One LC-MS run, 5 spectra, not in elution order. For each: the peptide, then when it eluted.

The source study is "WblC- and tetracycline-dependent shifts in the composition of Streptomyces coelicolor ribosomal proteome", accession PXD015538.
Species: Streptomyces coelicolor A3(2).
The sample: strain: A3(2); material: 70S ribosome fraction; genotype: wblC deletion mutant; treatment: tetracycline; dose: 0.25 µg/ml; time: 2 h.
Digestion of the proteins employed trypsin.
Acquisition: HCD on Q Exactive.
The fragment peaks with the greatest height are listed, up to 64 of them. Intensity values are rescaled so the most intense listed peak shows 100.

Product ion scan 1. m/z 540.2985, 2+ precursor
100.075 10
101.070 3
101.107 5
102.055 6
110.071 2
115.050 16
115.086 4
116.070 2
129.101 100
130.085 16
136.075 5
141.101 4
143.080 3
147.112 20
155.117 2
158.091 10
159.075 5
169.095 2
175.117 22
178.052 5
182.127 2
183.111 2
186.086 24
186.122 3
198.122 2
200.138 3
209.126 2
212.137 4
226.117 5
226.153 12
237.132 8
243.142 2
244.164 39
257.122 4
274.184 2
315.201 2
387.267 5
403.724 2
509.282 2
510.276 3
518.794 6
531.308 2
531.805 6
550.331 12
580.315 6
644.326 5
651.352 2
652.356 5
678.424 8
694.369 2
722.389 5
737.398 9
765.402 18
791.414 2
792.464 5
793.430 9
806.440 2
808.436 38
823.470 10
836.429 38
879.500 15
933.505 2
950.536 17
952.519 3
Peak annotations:
147.112  y1 +K
244.164  y2 +P
315.201  y3 +A
823.470  y8
115.050  b1 +[Carbamyl]-A
186.086  b2 +A
257.122  b3 +A
510.276  b5 +PR
694.369  b7 +PS
765.402  b8 +A
836.429  b9 +A
129.101  y1-H2O
130.085  y1-NH3
226.153  y2-H2O
806.440  y8-NH3
403.724  y8-NH3(2+)
158.091  a2
737.398  a8
808.436  a9
509.282  int(PRPSA)
580.315  int(PRPSAA)
101.107  Imm-K
Rank 1: [Carbamyl]-AAAPRPSAAPK
Confidence: highly likely
Eluted at 10.3 min

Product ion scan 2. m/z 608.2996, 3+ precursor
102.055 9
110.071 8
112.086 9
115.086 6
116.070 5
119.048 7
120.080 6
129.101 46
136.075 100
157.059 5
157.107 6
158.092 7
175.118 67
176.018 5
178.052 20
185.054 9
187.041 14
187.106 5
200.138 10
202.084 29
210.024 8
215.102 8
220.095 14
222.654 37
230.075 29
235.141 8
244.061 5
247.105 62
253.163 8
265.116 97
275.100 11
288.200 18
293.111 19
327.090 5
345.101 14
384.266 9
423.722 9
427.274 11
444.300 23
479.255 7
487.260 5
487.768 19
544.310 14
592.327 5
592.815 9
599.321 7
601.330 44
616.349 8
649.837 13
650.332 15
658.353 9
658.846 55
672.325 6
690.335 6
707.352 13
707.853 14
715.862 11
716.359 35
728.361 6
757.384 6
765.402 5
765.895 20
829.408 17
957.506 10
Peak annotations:
175.118  y1 +R
444.300  y3 +LR
222.654  y3(2+)
616.349  y5 +GD
423.722  y7(2+) +TE
487.768  y8(2+) +K
544.310  y9(2+) +I
601.330  y10(2+) +N
658.846  y11(2+) +N[Deamidated]
716.359  y12(2+) +D
765.895  y13(2+) +V
293.111  b2 +EY
157.107  y1-H2O
158.092  y1-NH3
427.274  y3-NH3
599.321  y5-NH3
728.361  y6-NH3
829.408  y7-NH3
957.506  y8-NH3
479.255  y8-NH3(2+)
592.327  y10-H2O(2+)
592.815  y10-NH3(2+)
649.837  y11-H2O(2+)
650.332  y11-NH3(2+)
707.352  y12-H2O(2+)
757.384  y13-NH3(2+)
275.100  b2-H2O
102.055  a1
265.116  a2
187.106  int(VD-CO)
215.102  int(VD)
230.075  int(N[Deamidated]N)
345.101  int(DN[Deamidated]N)
112.086  Imm-R-NH3
136.075  Imm-Y
707.853  y12-H2O(2+)+i
Rank 1: EYVDN[Deamidated]NIKTEGDLRR
Confidence: highly likely
Eluted at 19.8 min

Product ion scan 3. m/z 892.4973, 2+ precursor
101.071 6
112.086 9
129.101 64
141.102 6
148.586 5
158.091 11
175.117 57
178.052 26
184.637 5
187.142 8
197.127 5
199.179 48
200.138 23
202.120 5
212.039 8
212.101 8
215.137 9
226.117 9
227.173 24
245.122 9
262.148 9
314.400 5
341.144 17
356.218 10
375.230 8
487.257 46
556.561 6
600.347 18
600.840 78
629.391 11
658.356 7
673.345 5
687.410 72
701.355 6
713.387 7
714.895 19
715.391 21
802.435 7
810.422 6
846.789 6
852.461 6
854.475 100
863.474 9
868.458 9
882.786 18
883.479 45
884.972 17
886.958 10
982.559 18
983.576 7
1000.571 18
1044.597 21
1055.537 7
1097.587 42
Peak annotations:
175.117  y1 +R
262.148  y2 +S
375.230  y3 +L
687.410  y6 +NVV
802.435  y7 +N[Deamidated]
600.840  y10(2+) +KNR
658.356  y11(2+) +D
714.895  y12(2+) +L
227.173  b2 +II
356.218  b3 +E
982.559  b8
1097.587  b9 +N[Deamidated]
158.091  y1-NH3
245.122  y2-NH3
199.179  a2
112.086  Imm-R-NH3
715.391  y12(2+)+i
Rank 1: IIELDKNRN[Deamidated]NVVLSR
Confidence: almost certain
Eluted at 36.9 min

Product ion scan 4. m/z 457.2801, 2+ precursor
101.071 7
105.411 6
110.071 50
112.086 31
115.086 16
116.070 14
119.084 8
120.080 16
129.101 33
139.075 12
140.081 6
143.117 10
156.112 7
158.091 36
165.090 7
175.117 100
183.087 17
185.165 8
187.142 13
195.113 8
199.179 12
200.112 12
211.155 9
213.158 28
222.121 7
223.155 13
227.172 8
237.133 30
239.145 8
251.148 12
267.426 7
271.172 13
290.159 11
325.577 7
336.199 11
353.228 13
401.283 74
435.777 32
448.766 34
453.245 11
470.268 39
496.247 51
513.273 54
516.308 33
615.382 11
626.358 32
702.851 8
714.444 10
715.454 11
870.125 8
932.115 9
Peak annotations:
175.117  y1 +R
401.283  y3 +LI
516.308  y4 +D
615.382  y5 +V
714.444  y6 +V
200.112  b1 +[Carbamyl]-R
513.273  b4 +VVD
626.358  b5 +L
158.091  y1-NH3
271.172  y2-NH3
496.247  b4-NH3
448.766  precursor-NH3(2+)
199.179  int(LI-CO)
227.172  int(LI)
112.086  Imm-R-NH3
Rank 1: [Carbamyl]-RVVDLIR
Confidence: highly likely
Eluted at 52.9 min

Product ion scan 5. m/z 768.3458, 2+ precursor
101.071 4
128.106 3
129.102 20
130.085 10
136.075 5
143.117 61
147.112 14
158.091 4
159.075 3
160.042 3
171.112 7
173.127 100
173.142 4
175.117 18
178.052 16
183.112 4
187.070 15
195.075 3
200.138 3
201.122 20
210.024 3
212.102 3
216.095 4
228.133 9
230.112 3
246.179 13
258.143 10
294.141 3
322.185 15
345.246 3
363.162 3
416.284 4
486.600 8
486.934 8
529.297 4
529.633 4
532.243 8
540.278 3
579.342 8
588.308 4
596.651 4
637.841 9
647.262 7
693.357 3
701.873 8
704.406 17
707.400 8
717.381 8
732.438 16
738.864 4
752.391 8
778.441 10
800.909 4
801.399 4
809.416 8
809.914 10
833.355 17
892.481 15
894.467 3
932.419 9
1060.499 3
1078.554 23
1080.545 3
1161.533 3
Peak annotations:
175.117  y1 +R
532.243  y4 +ENN
647.262  y5 +D
833.355  y6 +W
932.419  y7 +V
1161.533  y9 +TQ
171.112  b1 +[Carbamidomethyl]-L
228.133  b2 +G
158.091  y1-NH3
540.278  b5-CH4SO
143.117  a1
200.138  a2
101.071  Imm-Q
Rank 1: [Carbamidomethyl]-LGM[Oxidation]TQVWDENNR
Confidence: highly likely
Eluted at 29.4 min